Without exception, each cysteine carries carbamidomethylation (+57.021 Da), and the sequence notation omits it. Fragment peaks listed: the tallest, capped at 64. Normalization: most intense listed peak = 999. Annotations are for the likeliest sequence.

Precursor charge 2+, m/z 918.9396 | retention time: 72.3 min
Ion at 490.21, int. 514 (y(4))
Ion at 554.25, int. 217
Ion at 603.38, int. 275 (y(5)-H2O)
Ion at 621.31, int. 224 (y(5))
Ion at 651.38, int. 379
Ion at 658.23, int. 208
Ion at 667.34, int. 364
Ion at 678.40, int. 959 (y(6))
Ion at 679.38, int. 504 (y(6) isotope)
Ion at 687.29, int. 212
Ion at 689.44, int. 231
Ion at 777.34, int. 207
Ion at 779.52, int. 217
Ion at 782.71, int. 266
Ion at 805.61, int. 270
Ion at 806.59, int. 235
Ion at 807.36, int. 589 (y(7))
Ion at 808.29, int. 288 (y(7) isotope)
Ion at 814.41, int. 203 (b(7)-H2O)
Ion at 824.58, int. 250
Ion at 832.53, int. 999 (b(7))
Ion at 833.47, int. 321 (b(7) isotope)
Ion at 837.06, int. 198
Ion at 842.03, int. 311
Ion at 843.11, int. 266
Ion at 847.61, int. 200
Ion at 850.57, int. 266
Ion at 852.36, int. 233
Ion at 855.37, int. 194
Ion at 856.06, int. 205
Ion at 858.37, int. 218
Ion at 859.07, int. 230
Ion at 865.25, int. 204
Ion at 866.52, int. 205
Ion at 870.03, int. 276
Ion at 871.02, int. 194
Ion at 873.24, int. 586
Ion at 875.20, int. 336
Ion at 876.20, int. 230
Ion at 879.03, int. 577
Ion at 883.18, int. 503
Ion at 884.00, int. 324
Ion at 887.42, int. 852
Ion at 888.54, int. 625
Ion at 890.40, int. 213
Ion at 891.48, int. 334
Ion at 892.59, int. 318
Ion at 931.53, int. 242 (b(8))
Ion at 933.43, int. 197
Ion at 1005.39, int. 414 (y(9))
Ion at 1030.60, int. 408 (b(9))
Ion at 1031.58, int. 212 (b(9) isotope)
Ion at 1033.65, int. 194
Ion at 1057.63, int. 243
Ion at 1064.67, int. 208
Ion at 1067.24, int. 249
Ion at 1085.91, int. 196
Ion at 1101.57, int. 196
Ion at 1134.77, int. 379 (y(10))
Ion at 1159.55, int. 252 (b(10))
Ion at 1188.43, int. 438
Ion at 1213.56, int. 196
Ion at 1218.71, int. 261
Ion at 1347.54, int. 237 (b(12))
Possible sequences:
1. (+26)-TMTTELEVVEGMSIDR: 85%
Monoisotopic mass: 1835.8645 Da | Precursor error: +0.1 ppm | Explained intensity: 34% | Cleavages seen: 7 of 15 | Neutral mass: 1835.865 Da

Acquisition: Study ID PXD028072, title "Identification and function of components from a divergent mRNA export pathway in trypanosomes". Derived from Trypanosoma cruzi Dm28c. Sample conditions: strain: Dm28c; genotype: wild type. The proteins underwent trypsin digestion. Measurements were performed with LTQ Orbitrap XL ETD as the instrument. Low-resolution MS/MS; allow 0.5 m/z on fragment masses.